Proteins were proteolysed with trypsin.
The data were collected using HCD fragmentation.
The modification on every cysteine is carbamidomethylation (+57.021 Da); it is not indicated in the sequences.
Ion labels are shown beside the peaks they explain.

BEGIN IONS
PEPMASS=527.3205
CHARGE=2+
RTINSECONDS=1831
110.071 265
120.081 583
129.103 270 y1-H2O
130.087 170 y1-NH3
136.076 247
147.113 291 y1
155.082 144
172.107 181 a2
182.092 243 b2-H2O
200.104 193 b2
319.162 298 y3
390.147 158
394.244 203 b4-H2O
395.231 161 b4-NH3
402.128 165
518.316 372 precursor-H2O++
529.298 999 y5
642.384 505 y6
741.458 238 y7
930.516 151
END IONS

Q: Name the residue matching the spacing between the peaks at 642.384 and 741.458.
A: Gap of 99.074 observed, consistent with residue mass 99.068 for valine (V).

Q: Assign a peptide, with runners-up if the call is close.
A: QAIVLPIGDK (99%)

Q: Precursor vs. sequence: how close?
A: The calculated value is m/z 527.3188, and the resulting error is +3.3 ppm.

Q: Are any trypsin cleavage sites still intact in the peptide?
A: No site was missed.

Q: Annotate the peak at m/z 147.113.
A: The identity of the m/z 147.113 peak is y1: the last residue (K), charge 1+.

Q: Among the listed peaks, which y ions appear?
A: y1, y3, y5, y6 and y7.